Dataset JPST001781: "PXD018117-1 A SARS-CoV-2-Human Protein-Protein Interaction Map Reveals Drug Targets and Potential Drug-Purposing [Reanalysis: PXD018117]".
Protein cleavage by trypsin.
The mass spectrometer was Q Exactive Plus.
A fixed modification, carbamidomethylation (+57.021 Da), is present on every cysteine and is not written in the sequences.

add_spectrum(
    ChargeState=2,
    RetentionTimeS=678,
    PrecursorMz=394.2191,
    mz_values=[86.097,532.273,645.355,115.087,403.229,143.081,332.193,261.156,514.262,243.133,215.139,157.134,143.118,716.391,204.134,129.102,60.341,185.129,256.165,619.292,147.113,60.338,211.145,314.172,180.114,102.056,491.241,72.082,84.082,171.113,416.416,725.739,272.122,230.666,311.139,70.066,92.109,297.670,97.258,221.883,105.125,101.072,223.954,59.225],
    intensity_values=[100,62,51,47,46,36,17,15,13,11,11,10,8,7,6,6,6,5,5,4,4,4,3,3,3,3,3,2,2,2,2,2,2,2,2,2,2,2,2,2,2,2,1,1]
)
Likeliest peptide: AAIEAAGGK [high]
Modified residues: none; Calculated mass: 786.4236 Da; Share of listed intensity explained: 89%; Backbone bonds with an ion: 8 of 8; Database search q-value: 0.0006; Measured neutral mass: 786.424 Da; Residues the ladder does not order: none
Labelled peaks:
84.082: imm K-NH3
86.097: imm L/I
102.056: imm E
115.087: a2
129.102: y1-H2O
143.081: b2
147.113: y1
157.134: int. AI-CO
185.129: int. AI
204.134: y2
215.139: int. IE-CO
243.133: int. IE
256.165: b3
261.156: y3
272.122: int. EAA
314.172: int. AIE
332.193: y4
403.229: y5
514.262: y6-H2O
532.273: y6
645.355: y7
716.391: y8